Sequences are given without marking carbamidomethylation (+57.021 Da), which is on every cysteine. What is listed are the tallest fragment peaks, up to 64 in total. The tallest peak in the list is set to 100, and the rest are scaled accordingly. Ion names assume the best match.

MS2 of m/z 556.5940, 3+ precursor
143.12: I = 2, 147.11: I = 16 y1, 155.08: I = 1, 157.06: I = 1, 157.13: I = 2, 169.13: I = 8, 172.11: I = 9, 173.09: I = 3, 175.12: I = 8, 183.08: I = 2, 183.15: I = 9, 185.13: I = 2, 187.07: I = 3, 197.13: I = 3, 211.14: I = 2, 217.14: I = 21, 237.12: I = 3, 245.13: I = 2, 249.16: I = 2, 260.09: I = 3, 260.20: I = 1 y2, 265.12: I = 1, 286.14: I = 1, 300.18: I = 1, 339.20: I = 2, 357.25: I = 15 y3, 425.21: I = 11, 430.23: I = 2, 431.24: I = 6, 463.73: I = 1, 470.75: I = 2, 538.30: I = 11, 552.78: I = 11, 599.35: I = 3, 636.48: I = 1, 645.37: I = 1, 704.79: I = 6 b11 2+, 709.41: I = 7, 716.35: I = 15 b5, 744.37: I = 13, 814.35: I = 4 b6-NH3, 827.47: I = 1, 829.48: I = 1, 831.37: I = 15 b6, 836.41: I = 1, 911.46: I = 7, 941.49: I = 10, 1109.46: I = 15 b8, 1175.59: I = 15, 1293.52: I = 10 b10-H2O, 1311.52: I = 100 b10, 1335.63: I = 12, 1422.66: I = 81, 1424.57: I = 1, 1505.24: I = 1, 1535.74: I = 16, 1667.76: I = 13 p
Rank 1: (+27.99)-RRPYDDYDSDPIK
Chance of being right: 85%
Mods: formylation on the N-terminus | Mass error: +0.9 ppm | Bonds covered: 6 of 12 | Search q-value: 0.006 | Species: Caenorhabditis elegans | Precursor neutral mass: 1666.760 Da

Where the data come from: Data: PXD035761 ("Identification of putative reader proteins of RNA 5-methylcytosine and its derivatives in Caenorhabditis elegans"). The specimen is from Caenorhabditis elegans. Proteins were subjected to digestion with trypsin. Source instrument: Q Exactive. Charge deconvolution was applied to those fragments whose charge was readable.